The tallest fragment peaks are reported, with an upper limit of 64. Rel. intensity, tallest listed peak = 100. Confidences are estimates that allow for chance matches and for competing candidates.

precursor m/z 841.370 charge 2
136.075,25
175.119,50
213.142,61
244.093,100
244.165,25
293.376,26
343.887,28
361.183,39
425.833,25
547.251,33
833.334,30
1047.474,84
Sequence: NEYDILTGNDADADR 90%
Mods: none
Chemical formula: C68H104N20O30
Calculated monoisotopic mass: 1680.7227 Da
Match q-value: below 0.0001
Observed mass: 1680.725 Da
Residues whose order the peaks leave open: N1-E2, Y3-I5, L6-T7, G8-D10, A11-D12, A13-D14
Peak annotations:
- imm Y, 136.075
- y1, 175.119
- b2, 244.093
- y3, 361.183
- y5, 547.251
- y8, 833.334
- y10, 1047.474

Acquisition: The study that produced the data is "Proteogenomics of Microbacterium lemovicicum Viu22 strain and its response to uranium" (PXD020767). The sample was taken from Microbacterium sp. LEw-1055. Enzymatic digestion was performed using trypsin. Measured on Q Exactive HF.